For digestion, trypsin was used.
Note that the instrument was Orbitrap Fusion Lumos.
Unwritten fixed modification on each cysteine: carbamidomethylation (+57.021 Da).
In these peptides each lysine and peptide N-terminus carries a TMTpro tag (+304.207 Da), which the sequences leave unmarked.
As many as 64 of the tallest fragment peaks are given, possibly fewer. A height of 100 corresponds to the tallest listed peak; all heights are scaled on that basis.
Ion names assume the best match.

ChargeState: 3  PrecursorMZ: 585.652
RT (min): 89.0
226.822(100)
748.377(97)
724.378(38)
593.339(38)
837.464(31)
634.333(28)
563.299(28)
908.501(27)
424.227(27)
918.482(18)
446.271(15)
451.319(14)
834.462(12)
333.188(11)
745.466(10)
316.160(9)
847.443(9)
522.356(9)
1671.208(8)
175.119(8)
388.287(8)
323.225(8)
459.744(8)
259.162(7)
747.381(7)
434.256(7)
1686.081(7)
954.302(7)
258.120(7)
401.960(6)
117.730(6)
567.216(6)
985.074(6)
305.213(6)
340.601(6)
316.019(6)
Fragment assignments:
175.119: y1
333.188: y3
446.271: y4
593.339: y5
724.378: y6
837.464: y7
908.501: y8
434.256: b1
563.299: b2
634.333: b3
748.377: b4
847.443: b5
918.482: b6
316.160: y3-NH3
305.213: tag ion
Assignment: EQ[+0.9840]ANVALMFLTGR
ID confidence: 0.99
PTMs: deamidation on Q2 | Molecular formula: C71[13C]7H128N18[15N]2O23S | Calculated monoisotopic mass: 1753.9357 Da | Bond coverage: 11 of 12 | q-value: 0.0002